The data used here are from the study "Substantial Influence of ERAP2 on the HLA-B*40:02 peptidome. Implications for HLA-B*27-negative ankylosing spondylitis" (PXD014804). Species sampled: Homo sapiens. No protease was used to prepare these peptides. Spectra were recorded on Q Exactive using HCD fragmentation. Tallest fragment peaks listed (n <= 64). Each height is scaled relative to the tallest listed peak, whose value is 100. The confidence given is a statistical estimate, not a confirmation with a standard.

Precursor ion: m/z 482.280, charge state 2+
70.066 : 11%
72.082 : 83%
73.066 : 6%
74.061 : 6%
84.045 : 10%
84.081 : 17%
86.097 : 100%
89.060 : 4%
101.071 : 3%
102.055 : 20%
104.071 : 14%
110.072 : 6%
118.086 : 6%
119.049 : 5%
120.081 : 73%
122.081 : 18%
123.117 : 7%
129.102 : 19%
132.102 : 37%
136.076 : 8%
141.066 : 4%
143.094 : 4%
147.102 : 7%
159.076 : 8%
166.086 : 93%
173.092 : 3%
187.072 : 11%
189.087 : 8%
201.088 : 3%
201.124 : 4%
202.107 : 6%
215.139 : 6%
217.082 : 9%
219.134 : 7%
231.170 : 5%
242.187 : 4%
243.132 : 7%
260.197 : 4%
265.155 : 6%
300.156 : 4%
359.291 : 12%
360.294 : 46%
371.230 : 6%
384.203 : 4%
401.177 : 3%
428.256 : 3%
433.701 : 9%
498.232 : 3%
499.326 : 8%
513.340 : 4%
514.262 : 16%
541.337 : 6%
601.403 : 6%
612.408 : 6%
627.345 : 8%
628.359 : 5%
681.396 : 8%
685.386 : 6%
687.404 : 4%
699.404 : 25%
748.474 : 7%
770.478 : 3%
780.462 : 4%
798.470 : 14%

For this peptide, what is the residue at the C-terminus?
F (phenylalanine).

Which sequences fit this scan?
{"GELKISAVF": "near certain, 98%"}

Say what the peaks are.
72.082: imm V
84.045: imm E-H2O
84.081: imm K-NH3
86.097: imm L/I
102.055: imm E
120.081: imm F
159.076: a2
166.086: y1
187.072: b2
201.124: internal IS
215.139: internal EL-CO
242.187: internal LK
243.132: internal EL
265.155: y2
300.156: b3
371.230: internal ELK
428.256: b4
513.340: a5
541.337: b5
628.359: b6
681.396: b7-H2O
699.404: b7
770.478: a8
780.462: b8-H2O
798.470: b8